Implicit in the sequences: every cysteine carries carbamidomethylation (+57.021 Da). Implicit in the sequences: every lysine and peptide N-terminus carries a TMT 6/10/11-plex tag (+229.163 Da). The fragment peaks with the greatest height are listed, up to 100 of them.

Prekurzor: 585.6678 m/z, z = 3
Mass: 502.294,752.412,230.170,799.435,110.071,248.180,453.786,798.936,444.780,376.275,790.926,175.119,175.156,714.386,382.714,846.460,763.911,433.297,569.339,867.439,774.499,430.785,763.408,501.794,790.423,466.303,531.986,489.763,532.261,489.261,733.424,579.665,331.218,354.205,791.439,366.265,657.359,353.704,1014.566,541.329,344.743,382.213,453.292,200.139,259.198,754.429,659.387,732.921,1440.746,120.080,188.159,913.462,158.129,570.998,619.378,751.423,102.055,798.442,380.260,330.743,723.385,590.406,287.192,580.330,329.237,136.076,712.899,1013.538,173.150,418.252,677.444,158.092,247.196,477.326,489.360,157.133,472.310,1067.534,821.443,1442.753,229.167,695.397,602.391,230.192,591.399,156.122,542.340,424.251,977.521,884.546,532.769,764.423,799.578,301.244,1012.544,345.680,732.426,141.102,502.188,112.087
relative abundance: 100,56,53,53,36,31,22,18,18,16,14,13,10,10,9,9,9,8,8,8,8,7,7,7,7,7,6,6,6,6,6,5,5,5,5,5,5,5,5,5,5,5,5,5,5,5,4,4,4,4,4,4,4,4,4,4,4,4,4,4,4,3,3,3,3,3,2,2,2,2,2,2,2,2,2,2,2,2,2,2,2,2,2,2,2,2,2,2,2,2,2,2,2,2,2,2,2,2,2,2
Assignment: TKAEN[+0.9840]GGKFD
Estimated confidence: secure, 98%
Alternatives: n/a
Calculated monoisotopic mass: 1753.9819 Da | Mass error: -0.2 ppm | Matched intensity: 35% | Residues the ladder does not order: G7-D10
Fragment matches: 102.055 (imm E); 120.080 (imm F); 230.170 (whole tag); 331.218 (b1); 344.743 (b2(2+)); 380.260 (b3(2+)); 444.780 (b4(2+)); 472.310 (int GGK); 502.294 (b5(2+)); 579.665 (precursor-H2O(3+)); 619.378 (int GGKF); 695.397 (y4); 712.899 (y9(2+)); 752.412 (y5); 867.439 (y6); 1067.534 (y8)

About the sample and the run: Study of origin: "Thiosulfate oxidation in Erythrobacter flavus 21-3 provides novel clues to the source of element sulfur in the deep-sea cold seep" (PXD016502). The sample derives from Qipengyuania flava. Conditions of this sample: strain: 21-3; genome: CP032228; material: cells; genotype: wild type; medium: 2216E marine broth in artificial seawater. Enzymatic digestion was performed using trypsin. For these measurements the instrument was Q Exactive Plus and fragmentation was done by HCD.